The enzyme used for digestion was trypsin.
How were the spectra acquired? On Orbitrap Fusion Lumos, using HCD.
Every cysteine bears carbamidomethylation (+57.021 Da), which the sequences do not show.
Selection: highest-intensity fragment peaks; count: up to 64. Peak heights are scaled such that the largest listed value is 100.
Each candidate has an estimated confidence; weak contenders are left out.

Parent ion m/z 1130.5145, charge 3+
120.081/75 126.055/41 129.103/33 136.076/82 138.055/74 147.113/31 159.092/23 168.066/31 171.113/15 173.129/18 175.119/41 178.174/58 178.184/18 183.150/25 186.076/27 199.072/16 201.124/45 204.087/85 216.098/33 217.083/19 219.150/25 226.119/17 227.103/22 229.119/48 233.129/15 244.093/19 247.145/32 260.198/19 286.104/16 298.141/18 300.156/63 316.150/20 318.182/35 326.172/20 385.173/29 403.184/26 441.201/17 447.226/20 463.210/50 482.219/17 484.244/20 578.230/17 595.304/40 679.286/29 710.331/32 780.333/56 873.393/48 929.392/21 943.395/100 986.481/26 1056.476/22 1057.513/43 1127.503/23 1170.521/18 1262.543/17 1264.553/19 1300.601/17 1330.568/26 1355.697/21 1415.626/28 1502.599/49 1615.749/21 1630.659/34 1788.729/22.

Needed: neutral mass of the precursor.
That works out to 3388.522 Da: (m/z − 1.00728) × 3.

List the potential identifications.
DLAFMEGPESGGAILISAGAGDCNIYTTDCQR (prob. 99%)

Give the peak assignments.
imm(F)	120.081
imm(Y)	136.076
y1	175.119
a2	201.124
internal SAG	216.098
b2	229.119
internal AGD	244.093
b3	300.156
b4	447.226
y3	463.210
y4	578.230
y5	679.286
y6	780.333
y7	943.395
y8	1056.476
y9	1170.521
b13	1262.543
y10	1330.568
y12	1502.599
y14	1630.659
y16	1788.729